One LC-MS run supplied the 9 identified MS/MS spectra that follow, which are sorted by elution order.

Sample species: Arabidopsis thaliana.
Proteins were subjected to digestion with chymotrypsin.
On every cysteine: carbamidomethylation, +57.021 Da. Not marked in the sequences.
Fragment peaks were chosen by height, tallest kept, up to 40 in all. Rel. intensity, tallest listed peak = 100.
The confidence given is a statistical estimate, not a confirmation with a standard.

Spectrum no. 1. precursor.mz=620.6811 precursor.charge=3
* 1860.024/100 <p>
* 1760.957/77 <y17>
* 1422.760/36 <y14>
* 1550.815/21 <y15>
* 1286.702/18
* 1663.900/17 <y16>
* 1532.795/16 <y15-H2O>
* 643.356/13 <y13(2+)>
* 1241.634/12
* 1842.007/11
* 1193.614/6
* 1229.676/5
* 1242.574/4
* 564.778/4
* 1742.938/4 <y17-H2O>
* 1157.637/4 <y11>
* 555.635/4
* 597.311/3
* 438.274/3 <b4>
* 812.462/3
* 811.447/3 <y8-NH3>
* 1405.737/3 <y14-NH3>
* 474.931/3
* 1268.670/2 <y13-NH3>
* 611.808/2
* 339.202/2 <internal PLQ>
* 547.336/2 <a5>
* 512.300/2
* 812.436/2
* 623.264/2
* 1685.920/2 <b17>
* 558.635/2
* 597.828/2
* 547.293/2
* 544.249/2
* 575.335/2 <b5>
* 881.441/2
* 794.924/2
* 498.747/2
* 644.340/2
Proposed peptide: VPLQHGAETVGNRGGLVR
Assignment confidence: fairly confident, 90%
Explained intensity: 76%

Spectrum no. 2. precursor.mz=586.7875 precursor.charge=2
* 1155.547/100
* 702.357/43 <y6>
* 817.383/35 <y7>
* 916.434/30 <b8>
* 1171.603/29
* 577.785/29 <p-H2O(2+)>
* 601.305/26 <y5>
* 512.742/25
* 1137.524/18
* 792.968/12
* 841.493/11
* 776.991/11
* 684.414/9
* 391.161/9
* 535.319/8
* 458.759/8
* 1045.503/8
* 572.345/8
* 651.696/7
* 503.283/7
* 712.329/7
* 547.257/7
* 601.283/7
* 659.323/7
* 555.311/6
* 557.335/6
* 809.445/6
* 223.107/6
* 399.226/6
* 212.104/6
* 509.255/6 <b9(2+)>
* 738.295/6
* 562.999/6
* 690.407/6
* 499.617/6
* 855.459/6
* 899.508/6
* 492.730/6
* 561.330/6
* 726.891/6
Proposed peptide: QQVDTSTRTH
Assignment confidence: confident, 99%
Explained intensity: 30%
Species: Homo sapiens

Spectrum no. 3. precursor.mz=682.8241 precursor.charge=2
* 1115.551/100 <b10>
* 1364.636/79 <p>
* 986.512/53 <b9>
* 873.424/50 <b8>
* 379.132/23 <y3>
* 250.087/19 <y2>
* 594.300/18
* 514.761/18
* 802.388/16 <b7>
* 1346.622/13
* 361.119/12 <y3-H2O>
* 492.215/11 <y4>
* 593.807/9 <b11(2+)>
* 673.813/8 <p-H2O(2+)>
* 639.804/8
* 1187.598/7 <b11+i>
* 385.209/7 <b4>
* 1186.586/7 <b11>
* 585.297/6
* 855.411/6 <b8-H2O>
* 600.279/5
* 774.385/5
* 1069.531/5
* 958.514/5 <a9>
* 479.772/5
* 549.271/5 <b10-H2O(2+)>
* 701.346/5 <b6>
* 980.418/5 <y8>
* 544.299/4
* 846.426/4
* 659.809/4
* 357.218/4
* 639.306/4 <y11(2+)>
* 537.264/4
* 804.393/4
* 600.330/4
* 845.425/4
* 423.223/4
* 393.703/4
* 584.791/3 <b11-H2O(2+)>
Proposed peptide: SPSLRCTALEAC
Assignment confidence: confident, 99%
Explained intensity: 78%

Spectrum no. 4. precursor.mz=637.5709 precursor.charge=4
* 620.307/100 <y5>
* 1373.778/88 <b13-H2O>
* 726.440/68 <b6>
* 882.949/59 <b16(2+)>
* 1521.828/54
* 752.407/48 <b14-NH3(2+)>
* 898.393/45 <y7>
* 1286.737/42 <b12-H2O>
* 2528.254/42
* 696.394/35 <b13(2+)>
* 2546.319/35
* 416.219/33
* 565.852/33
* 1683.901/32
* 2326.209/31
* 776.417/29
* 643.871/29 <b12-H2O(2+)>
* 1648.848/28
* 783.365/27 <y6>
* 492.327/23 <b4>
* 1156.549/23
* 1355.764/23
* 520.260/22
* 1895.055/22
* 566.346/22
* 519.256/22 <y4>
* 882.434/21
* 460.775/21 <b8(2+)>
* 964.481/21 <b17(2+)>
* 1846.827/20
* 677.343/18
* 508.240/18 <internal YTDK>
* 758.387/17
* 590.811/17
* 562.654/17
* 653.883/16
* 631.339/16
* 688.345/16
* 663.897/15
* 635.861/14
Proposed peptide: KLIHPHPPPISSSEEDYTDKAW
Assignment confidence: fairly confident, 90%
Explained intensity: 51%

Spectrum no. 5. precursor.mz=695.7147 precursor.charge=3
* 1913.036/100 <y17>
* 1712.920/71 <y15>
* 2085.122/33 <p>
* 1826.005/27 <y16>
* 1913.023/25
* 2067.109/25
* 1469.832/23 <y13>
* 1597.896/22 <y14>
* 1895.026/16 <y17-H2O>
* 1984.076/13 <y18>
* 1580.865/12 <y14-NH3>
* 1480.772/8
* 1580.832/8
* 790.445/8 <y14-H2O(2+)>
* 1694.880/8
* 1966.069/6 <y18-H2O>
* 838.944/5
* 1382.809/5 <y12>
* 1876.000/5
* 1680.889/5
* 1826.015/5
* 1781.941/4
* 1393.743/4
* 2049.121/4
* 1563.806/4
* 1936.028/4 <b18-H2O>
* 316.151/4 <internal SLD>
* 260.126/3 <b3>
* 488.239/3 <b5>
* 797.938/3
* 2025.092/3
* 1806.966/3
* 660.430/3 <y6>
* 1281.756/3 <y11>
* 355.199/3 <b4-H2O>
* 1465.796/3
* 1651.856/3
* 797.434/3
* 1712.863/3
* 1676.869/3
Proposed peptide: TASLDQSTQDLHKKVISTL
Assignment confidence: confident, 99%
Explained intensity: 73%

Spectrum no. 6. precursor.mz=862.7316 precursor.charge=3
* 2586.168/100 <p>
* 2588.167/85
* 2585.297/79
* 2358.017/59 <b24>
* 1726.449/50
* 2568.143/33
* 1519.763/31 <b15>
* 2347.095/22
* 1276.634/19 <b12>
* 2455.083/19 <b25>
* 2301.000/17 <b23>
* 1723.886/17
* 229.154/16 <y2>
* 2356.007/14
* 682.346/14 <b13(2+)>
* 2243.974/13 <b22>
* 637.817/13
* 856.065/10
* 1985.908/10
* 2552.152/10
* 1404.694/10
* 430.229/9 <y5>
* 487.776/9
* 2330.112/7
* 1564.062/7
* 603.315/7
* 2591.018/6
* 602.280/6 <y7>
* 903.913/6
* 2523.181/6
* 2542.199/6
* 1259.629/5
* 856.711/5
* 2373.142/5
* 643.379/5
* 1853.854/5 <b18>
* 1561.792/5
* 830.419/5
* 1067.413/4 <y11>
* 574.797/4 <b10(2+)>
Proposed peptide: TKIKDAM(ox)ICAGASGVSSCMGDSGGPL
Assignment confidence: fairly confident, 90%
Explained intensity: 42%
Species: Bos taurus

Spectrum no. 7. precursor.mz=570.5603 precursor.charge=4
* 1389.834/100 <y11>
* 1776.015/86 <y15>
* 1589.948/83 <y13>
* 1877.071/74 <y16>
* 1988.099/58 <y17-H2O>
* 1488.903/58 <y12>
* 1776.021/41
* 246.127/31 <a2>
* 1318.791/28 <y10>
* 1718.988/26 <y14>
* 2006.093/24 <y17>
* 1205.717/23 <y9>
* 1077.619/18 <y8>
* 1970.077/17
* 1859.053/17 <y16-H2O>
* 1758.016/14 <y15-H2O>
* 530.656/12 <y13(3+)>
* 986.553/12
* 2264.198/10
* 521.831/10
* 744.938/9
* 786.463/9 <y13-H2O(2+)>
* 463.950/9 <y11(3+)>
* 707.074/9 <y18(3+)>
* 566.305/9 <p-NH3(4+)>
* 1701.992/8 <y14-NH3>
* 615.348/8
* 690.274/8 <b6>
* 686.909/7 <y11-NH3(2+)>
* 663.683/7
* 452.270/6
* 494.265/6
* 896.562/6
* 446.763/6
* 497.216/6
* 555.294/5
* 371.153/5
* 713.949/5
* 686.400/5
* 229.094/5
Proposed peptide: CLETGETVAIKKVLQDRRY
Assignment confidence: confident, 99%
Explained intensity: 81%

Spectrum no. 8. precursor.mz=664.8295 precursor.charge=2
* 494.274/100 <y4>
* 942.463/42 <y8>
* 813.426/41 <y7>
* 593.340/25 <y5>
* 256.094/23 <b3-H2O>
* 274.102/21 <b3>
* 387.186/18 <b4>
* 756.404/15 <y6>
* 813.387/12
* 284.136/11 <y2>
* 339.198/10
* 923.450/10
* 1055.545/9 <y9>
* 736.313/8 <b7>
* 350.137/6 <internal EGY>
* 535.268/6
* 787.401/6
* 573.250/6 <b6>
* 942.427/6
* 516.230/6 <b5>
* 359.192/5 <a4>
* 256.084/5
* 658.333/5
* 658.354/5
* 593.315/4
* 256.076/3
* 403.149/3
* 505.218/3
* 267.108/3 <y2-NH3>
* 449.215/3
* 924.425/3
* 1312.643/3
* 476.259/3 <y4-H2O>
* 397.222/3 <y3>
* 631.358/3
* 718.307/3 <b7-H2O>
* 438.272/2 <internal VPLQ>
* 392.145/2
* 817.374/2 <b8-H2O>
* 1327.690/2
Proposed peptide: DSAIEGYVPLQH
Assignment confidence: confident, 99%
Explained intensity: 79%

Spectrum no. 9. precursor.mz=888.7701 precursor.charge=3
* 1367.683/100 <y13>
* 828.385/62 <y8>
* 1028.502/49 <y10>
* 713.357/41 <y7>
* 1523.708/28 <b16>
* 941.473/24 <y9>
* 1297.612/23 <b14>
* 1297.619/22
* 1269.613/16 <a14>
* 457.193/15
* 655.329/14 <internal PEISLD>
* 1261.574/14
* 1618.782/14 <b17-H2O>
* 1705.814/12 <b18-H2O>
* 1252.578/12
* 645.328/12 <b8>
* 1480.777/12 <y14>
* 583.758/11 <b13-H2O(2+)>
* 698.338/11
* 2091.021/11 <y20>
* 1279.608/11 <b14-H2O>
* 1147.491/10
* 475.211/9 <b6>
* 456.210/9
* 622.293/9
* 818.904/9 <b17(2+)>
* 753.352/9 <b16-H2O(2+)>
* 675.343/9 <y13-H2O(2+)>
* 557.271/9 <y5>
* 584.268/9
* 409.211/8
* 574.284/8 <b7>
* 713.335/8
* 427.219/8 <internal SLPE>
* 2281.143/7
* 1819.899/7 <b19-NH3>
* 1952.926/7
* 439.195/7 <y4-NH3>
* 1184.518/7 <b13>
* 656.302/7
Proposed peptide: GGSTTAVANHNSSLPEISLDGVTNSVH
Assignment confidence: fairly confident, 90%
Explained intensity: 78%